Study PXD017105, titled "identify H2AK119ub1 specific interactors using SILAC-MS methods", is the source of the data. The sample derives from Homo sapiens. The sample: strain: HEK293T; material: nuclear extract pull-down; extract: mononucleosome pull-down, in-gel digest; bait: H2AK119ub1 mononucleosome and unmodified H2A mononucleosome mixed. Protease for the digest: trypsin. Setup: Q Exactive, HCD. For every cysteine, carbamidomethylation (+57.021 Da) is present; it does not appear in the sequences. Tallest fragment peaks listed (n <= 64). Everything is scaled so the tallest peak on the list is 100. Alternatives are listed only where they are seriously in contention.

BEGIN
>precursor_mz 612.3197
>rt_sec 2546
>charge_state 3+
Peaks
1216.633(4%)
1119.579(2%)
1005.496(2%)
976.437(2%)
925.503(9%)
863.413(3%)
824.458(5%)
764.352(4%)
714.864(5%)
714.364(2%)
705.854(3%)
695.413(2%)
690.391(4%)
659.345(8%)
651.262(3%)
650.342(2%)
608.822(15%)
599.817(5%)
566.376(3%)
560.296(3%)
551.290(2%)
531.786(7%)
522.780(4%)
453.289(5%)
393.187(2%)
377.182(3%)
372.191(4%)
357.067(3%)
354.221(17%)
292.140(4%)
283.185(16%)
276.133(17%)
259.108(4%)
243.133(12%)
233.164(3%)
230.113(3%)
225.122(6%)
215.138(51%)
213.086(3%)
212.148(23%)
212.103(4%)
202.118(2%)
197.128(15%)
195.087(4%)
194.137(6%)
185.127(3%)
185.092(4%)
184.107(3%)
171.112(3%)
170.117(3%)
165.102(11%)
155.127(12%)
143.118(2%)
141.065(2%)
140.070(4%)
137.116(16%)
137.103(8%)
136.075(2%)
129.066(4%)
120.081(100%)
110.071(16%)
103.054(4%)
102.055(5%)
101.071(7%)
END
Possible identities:
1. ELFQTPGHTEELVAAGK[Label:13C(6)15N(2)] (0.99)
Mods: a heavy SILAC label on K17
Elemental formula: C75[13C]6H127N19[15N]2O27
Calculated mass: 1833.9352 Da
Precursor mass error: +1.1 ppm
Intensity explained: 82%
Backbone bonds with an ion: 14 of 16
Protein match: Proliferation marker protein Ki-67 (MKI67, P46013)
Residues: 1229-1245
Stretches of unproven order: E1-L2, F3-Q4
Annotation: immonium Q 101.071; a_1 102.055; immonium H 110.071; immonium F 120.081; internal-AG 129.066; y_1-H2O 137.116; internal-VA-CO 143.118; y_1 155.127; internal-VA 171.112; y_2-H2O 194.137; internal-GH 195.087; internal-QT-CO 202.118; internal-QT-H2O 212.103; y_2 212.148; a_2 215.138; b_2-H2O 225.122; internal-QT 230.113; b_2 243.133; internal-FQ 276.133; y_3 283.185; internal-PGH 292.140; y_4 354.221; b_3-H2O 372.191; internal-FQT 377.182; internal-TPGH 393.187; y_5 453.289; y_10-H2O^2+ 522.780; y_10^2+ 531.786; y_11-H2O^2+ 551.290; y_11^2+ 560.296; y_6 566.376; y_12-H2O^2+ 599.817; y_12^2+ 608.822; y_13-H2O^2+ 650.342; y_13^2+ 659.345; y_7 695.413; y_14-H2O^2+ 714.364; y_14-NH3^2+ 714.864; y_8 824.458; y_9 925.503; y_11 1119.579; y_12 1216.633